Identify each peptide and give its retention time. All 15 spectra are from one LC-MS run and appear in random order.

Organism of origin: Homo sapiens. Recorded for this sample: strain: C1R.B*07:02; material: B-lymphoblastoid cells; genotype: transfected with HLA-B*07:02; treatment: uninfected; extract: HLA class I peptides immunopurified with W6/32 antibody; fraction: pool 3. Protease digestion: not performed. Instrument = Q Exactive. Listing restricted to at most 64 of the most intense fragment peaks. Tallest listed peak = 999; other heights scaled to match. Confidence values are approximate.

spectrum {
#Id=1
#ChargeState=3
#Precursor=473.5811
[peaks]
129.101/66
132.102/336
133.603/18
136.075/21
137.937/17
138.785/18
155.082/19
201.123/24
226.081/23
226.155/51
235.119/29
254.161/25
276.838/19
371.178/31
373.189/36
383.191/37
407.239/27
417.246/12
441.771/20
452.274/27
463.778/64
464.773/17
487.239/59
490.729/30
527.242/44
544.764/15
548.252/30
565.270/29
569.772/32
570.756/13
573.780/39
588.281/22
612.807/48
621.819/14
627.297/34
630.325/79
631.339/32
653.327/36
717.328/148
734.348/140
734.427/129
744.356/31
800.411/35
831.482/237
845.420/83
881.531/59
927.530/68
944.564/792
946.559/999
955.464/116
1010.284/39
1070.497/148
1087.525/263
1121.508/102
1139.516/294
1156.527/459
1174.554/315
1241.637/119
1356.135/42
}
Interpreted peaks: {"132.102": "y(1)", "1174.554": "b(10)", "1087.525": "b(9)", "717.328": "b(6)", "1070.497": "b(9)-NH3", "955.464": "b(8)-H2O", "845.420": "b(7)", "487.239": "b(8)++", "226.155": "b(2)", "373.189": "b(3)", "653.327": "b(6)-CH4SO", "588.281": "b(5)"}
Peptide call: KPM(+15.99)TNEKQNSIL
Conf.: 99%
RT (min): 22.9

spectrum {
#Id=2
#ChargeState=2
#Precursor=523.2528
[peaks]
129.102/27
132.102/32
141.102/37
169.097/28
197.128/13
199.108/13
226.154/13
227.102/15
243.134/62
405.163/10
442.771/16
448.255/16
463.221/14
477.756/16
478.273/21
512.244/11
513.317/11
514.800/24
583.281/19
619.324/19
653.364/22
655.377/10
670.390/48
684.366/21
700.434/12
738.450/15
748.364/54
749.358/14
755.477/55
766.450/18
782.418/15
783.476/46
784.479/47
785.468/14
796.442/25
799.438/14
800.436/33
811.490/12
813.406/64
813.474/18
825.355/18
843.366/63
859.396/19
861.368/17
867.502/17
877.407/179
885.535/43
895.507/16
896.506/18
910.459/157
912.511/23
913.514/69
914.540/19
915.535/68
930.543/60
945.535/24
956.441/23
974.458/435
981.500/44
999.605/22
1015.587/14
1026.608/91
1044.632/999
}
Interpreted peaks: {"974.458": "y(8)", "877.407": "y(7)", "910.459": "y(8)-CH4SO", "813.406": "y(7)-CH4SO", "748.364": "y(6)", "141.102": "a(2)", "132.102": "y(1)", "169.097": "b(2)", "956.441": "y(8)-H2O", "684.366": "y(6)-CH4SO", "859.396": "y(7)-H2O", "583.281": "b(5)", "619.324": "y(5)", "749.358": "b(7)-H2O", "463.221": "y(4)", "512.244": "internal PEER"}
Peptide call: APEERPSM(+15.99)L
Conf.: 99%
RT (min): 25.6

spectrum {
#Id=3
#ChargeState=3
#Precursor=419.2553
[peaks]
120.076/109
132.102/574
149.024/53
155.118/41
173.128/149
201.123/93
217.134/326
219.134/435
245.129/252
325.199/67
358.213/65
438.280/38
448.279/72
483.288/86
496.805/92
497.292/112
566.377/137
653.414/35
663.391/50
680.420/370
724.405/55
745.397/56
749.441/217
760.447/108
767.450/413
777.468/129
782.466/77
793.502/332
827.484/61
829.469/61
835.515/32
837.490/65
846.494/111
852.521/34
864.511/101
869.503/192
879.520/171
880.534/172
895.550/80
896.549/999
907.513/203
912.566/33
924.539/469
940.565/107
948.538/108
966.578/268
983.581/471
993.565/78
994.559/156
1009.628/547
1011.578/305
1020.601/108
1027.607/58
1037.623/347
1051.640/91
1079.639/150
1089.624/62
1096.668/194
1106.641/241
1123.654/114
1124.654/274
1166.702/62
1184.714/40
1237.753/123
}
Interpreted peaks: {"896.549": "a(8)", "132.102": "y(1)", "1009.628": "a(9)", "924.539": "b(8)", "219.134": "y(2)", "680.420": "b(6)", "1037.623": "b(9)", "1124.654": "b(10)", "1106.641": "b(10)-H2O", "907.513": "b(8)-NH3", "1096.668": "a(10)", "566.377": "b(5)", "777.468": "b(7)", "1020.601": "b(9)-NH3", "760.447": "b(7)-NH3", "201.123": "y(2)-H2O", "325.199": "b(3)", "358.213": "internal PFL", "1166.702": "y(10)-H2O", "663.391": "b(6)-NH3", "1184.714": "y(10)", "438.280": "b(4)"}
Peptide call: APRIKNPFLSL
Conf.: 99%
RT (min): 48.5

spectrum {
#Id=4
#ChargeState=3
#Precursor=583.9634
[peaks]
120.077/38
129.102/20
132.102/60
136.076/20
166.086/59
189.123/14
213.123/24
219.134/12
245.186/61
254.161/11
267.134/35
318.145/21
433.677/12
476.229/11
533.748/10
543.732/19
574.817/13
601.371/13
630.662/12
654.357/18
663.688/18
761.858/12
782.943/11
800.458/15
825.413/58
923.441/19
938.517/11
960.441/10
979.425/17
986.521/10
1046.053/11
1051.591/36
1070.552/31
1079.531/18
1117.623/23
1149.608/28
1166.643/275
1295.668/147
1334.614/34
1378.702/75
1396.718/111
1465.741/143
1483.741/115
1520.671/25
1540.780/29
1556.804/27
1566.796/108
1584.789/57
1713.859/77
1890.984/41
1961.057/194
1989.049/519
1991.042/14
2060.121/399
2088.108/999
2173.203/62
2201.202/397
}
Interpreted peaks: {"1295.668": "b(11)", "1465.741": "b(13)-H2O", "1483.741": "b(13)", "1396.718": "b(12)", "1566.796": "b(14)-H2O", "1378.702": "b(12)-H2O", "166.086": "y(1)", "1584.789": "b(14)", "1051.591": "b(9)", "267.134": "y(2)", "1149.608": "b(10)-NH3", "1556.804": "a(14)", "574.817": "b(10)-H2O++", "254.161": "b(2)", "938.517": "b(8)"}
Peptide call: RPRSVNDLLDETSTF
Conf.: 99%
RT (min): 50.9

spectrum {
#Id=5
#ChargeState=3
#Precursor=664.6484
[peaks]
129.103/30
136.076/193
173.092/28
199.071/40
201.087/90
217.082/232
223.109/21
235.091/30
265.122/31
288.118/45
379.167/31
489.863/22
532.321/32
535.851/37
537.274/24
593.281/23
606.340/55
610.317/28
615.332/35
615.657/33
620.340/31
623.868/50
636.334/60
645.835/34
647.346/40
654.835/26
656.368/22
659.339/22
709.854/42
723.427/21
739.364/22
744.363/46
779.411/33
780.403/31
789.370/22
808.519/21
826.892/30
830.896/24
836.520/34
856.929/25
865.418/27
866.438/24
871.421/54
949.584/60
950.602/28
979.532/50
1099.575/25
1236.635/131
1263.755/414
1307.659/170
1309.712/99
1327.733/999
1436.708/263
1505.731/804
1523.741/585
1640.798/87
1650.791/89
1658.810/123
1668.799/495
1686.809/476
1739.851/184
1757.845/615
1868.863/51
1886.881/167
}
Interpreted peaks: {"1505.731": "b(13)-H2O", "1757.845": "b(15)", "1523.741": "b(13)", "1668.799": "b(14)-H2O", "1686.809": "b(14)", "1436.708": "b(12)", "217.082": "y(2)-H2O", "136.076": "Imm-Y", "1739.851": "b(15)-H2O", "1307.659": "b(11)", "1886.881": "b(16)", "1236.635": "b(10)", "1658.810": "a(14)", "201.087": "internal EA", "1868.863": "b(16)-H2O", "979.532": "b(8)", "288.118": "y(3)-H2O", "709.854": "b(12)-H2O++", "645.835": "b(11)-NH3++", "779.411": "b(6)", "235.091": "y(2)", "173.092": "internal EA-CO", "610.317": "b(10)-NH3++", "866.438": "b(7)"}
Peptide call: EKERHVSIQEAESYAES
Conf.: 99%
RT (min): 31.6

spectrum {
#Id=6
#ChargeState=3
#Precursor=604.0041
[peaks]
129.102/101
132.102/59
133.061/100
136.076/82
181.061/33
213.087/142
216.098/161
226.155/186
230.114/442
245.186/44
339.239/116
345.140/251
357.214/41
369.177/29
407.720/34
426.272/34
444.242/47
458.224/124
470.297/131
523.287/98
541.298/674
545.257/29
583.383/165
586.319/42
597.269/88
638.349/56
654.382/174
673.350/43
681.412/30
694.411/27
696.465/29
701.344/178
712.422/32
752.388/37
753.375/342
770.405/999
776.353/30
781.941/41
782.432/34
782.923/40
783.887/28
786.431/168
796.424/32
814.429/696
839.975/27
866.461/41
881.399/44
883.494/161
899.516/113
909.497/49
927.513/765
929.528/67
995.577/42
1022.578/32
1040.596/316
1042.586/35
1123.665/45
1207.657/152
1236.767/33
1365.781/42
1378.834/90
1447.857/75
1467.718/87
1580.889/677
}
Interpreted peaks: {"770.405": "y(7)", "927.513": "b(8)", "814.429": "b(7)", "1580.889": "b(14)", "541.298": "internal PKISD", "230.114": "y(2)", "753.375": "y(7)-NH3", "1040.596": "b(9)", "345.140": "b(3)", "226.155": "internal PK", "701.344": "b(6)", "786.431": "a(7)", "883.494": "y(8)", "216.098": "b(2)", "1207.657": "y(11)-NH3", "213.087": "y(2)-NH3", "470.297": "internal IKDL", "458.224": "b(4)", "339.239": "internal LPK", "899.516": "a(8)", "133.061": "y(1)", "1378.834": "b(12)", "1447.857": "b(13)-H2O", "638.349": "internal PKISDP", "909.497": "b(8)-H2O", "444.242": "internal KISD", "673.350": "y(6)", "586.319": "b(5)", "866.461": "y(8)-NH3", "781.941": "b(14)-H2O++", "357.214": "internal IKD", "752.388": "y(7)-H2O", "426.272": "internal PKIS", "782.432": "b(14)-NH3++", "407.720": "b(7)++", "796.424": "b(7)-H2O", "1022.578": "b(9)-H2O", "681.412": "b(12)-NH3++", "545.257": "y(5)"}
Peptide call: SQEIKDLILPKISDPN
Conf.: 99%
RT (min): 52.8

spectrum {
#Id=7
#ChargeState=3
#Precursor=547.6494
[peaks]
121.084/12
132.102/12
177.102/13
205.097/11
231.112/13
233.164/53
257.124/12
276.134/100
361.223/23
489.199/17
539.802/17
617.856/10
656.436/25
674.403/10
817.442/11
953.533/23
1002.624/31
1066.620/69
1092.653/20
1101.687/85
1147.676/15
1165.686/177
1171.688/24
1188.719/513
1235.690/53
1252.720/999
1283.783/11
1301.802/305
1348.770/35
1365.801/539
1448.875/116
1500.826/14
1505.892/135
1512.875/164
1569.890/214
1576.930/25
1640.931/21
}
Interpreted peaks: {"1252.720": "y(10)", "1365.801": "y(11)", "1188.719": "y(10)-CH4SO", "1301.802": "y(11)-CH4SO", "1569.890": "y(13)", "1165.686": "y(9)", "1512.875": "y(12)", "1505.892": "y(13)-CH4SO", "1448.875": "y(12)-CH4SO", "276.134": "b(3)", "1101.687": "y(9)-CH4SO", "1066.620": "y(8)", "1235.690": "y(10)-NH3", "1348.770": "y(11)-NH3", "1002.624": "y(8)-CH4SO", "953.533": "y(7)", "1640.931": "parent", "1147.676": "y(9)-H2O", "205.097": "y(3)++", "617.856": "y(10)-H2O++", "674.403": "y(11)-H2O++"}
Peptide call: AGFISVLKLFRM(+15.99)RS
Conf.: 99%
RT (min): 54.4

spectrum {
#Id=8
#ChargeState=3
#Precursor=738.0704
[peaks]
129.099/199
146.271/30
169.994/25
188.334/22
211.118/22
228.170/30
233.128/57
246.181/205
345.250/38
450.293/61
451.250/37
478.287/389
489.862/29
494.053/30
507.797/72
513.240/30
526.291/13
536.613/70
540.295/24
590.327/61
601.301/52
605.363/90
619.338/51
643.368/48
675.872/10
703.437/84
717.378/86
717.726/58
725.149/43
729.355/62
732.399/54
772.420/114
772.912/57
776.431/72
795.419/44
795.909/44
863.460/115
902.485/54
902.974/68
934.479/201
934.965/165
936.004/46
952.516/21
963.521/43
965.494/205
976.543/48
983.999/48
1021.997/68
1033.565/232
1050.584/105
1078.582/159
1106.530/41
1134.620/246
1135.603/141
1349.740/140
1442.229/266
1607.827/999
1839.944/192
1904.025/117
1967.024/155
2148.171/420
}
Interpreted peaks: {"1607.827": "b(15)", "478.287": "b(4)", "1134.620": "y(11)", "1033.565": "y(10)", "246.181": "y(2)", "965.494": "b(8)", "934.479": "b(17)++", "1078.582": "b(9)", "1967.024": "b(18)", "1349.740": "b(12)", "863.460": "y(8)", "1050.584": "a(9)", "605.363": "y(5)", "703.437": "b(6)", "776.431": "y(7)", "450.293": "a(4)", "590.327": "b(10)++", "732.399": "parent-NH3+++", "601.301": "internal PKM(+15.99)DI", "983.999": "b(18)++", "976.543": "y(9)", "795.419": "b(15)-H2O++", "795.909": "b(15)-NH3++", "345.250": "y(3)", "228.170": "y(2)-H2O", "211.118": "b(2)-NH3"}
Peptide call: ARHLPKM(+15.99)DITGLSGNPYVKV
Conf.: 99%
RT (min): 36.4

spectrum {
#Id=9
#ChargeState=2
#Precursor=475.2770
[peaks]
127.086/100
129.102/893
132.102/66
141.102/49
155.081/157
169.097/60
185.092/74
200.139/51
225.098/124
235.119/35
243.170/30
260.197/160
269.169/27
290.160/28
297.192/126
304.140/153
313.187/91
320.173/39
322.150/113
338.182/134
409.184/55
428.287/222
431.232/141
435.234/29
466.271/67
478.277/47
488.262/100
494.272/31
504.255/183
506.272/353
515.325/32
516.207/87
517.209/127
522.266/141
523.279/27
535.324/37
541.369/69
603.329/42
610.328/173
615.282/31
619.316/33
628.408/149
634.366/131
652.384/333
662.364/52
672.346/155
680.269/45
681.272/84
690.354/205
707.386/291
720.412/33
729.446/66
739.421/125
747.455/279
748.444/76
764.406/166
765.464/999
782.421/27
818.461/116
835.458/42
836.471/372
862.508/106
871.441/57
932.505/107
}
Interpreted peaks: {"765.464": "y(7)", "747.455": "y(7)-H2O", "428.287": "y(4)", "690.354": "b(7)", "504.255": "b(5)-H2O", "260.197": "y(2)", "672.346": "b(7)-H2O", "304.140": "b(3)-H2O", "628.408": "y(6)", "522.266": "b(5)", "338.182": "internal HSL", "297.192": "internal PAK", "225.098": "internal HS", "818.461": "b(8)", "322.150": "b(3)", "862.508": "y(8)", "748.444": "y(7)-NH3", "185.092": "b(2)", "541.369": "y(5)", "466.271": "parent-H2O++", "132.102": "y(1)", "169.097": "internal PA", "409.184": "b(4)", "662.364": "a(7)", "200.139": "internal AK", "141.102": "internal PA-CO", "320.173": "internal HSL-H2O", "235.119": "internal PH", "619.316": "b(6)", "494.272": "a(5)", "243.170": "y(2)-NH3", "435.234": "internal PHSL"}
Peptide call: SPHSLPAKL
Conf.: 99%
RT (min): 26.2

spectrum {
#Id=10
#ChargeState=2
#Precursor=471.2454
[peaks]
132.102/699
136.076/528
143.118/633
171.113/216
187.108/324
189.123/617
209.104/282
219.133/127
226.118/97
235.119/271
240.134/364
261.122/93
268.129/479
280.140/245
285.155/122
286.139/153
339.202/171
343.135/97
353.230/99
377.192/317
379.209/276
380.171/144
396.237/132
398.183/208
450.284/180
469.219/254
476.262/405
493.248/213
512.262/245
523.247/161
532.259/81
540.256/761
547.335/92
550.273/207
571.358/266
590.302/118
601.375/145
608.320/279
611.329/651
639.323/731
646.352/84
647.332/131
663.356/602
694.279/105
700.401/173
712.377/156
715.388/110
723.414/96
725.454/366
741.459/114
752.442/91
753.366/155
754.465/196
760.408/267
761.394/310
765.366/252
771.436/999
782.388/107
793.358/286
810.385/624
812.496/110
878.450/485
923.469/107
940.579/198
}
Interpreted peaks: {"540.256": "b(5)", "639.323": "b(6)", "132.102": "y(1)", "611.329": "a(6)", "810.385": "b(8)", "189.123": "y(2)", "136.076": "Imm-Y", "476.262": "internal PHAAV", "377.192": "b(7)++", "761.394": "y(8)-NH3", "793.358": "b(8)-NH3", "379.209": "internal HAAV", "469.219": "b(4)", "512.262": "a(5)", "280.140": "internal HAA", "171.113": "y(2)-H2O", "398.183": "b(3)", "753.366": "b(7)", "286.139": "y(3)-NH3", "380.171": "b(3)-H2O", "285.155": "y(3)-H2O", "590.302": "internal PHAAVN", "782.388": "a(8)", "261.122": "b(2)"}
Peptide call: YPHAAVNGL
Conf.: 99%
RT (min): 34.1

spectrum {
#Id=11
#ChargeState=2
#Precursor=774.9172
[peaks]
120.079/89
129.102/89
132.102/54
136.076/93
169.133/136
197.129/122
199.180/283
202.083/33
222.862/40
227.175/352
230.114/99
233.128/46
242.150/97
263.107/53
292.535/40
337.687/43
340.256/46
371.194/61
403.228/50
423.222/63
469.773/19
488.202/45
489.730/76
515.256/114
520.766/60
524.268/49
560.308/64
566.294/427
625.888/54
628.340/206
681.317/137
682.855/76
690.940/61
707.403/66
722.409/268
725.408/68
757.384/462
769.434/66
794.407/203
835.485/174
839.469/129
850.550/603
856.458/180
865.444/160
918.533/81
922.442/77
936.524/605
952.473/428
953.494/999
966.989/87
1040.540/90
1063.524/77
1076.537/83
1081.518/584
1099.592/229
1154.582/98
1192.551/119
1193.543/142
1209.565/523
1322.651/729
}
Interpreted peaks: {"1322.651": "y(11)", "1081.518": "y(9)", "1209.565": "y(10)", "952.473": "y(8)", "566.294": "y(4)", "227.175": "b(2)", "199.180": "a(2)", "794.407": "y(6)", "865.444": "y(7)", "681.317": "y(5)", "1192.551": "y(10)-NH3", "136.076": "Imm-Y", "1063.524": "y(9)-H2O", "371.194": "internal IQE", "403.228": "y(3)", "340.256": "b(3)"}
Peptide call: IIIQESALDYRLD
Conf.: 99%
RT (min): 59.2

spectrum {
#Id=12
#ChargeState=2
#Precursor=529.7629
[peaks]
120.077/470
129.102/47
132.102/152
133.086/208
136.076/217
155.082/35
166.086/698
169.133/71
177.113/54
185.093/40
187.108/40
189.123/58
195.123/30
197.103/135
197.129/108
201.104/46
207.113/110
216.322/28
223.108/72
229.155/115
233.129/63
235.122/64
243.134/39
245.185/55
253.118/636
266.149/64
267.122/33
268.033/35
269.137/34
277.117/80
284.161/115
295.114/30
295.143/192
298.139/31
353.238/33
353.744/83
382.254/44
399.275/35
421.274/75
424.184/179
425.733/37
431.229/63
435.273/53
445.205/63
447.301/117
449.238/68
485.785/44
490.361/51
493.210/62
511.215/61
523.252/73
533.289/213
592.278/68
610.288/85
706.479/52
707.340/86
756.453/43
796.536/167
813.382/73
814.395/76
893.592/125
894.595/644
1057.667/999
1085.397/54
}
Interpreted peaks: {"166.086": "y(1)", "253.118": "y(2)", "295.143": "b(2)", "424.184": "b(3)", "284.161": "internal VSP", "707.340": "b(6)", "610.288": "b(5)", "523.252": "b(4)", "592.278": "b(5)-H2O", "449.238": "y(4)", "266.149": "internal VSP-H2O", "431.229": "y(4)-H2O"}
Peptide call: FFEVSPVSF
Conf.: 99%
RT (min): 76.8

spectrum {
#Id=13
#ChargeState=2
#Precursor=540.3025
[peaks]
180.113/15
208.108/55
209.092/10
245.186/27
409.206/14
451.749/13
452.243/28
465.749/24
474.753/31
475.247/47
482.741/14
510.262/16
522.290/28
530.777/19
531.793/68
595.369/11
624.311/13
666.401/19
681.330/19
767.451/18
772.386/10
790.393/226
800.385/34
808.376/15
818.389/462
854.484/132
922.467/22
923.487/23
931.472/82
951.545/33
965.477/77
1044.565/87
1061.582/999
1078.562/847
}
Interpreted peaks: {"818.389": "b(8)-NH3", "854.484": "y(8)", "931.472": "b(9)-NH3", "531.793": "parent-NH3++", "208.108": "b(2)-H2O", "951.545": "y(9)", "474.753": "b(9)++", "245.186": "y(2)", "465.749": "b(9)-H2O++", "681.330": "b(7)-NH3", "666.401": "y(6)", "767.451": "y(7)", "409.206": "b(8)-H2O++", "624.311": "b(6)-NH3", "595.369": "y(5)", "209.092": "b(2)-NH3"}
Peptide call: QPSTARGHLL
Conf.: 99%
RT (min): 23.6

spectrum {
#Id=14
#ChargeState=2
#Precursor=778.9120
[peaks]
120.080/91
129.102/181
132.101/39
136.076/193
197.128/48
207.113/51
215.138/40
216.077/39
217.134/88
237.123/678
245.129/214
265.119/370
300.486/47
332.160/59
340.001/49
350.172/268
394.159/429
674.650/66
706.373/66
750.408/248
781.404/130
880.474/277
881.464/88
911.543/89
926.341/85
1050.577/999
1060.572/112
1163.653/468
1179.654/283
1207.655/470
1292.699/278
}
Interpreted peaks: {"1050.577": "y(9)", "237.123": "a(2)", "1207.655": "b(10)", "1163.653": "y(10)", "394.159": "b(3)", "265.119": "b(2)", "1179.654": "a(10)", "1292.699": "y(11)", "880.474": "y(7)", "350.172": "y(3)", "245.129": "internal FP", "136.076": "Imm-Y", "781.404": "y(6)", "1060.572": "b(9)", "120.080": "Imm-F", "217.134": "internal FP-CO", "332.160": "y(3)-H2O"}
Peptide call: TYEIGIVRQFPFS
Conf.: 99%
RT (min): 65.9

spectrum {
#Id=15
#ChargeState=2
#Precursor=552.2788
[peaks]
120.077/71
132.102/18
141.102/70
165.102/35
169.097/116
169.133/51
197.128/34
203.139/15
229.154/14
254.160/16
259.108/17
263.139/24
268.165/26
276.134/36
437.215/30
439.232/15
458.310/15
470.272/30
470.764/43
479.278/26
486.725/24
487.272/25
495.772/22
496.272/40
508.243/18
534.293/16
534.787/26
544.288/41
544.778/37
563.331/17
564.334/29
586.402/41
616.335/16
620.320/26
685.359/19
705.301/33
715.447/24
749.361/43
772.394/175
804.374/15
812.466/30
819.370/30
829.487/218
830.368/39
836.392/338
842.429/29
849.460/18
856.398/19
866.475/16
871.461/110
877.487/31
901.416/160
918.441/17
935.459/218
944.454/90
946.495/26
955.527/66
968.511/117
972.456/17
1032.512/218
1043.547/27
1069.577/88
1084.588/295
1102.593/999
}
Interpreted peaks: {"836.392": "y(7)", "935.459": "y(8)", "1032.512": "y(9)", "772.394": "y(7)-CH4SO", "901.416": "b(8)", "968.511": "y(9)-CH4SO", "169.097": "b(2)", "871.461": "y(8)-CH4SO", "944.454": "a(9)", "141.102": "a(2)", "749.361": "y(6)", "819.370": "y(7)-NH3", "620.320": "y(5)", "268.165": "b(3)", "685.359": "y(6)-CH4SO", "132.102": "y(1)", "508.243": "y(9)-NH3++", "918.441": "y(8)-NH3", "972.456": "b(9)", "203.139": "y(2)"}
Peptide call: APVSERM(+15.99)NAL
Conf.: 99%
RT (min): 25.3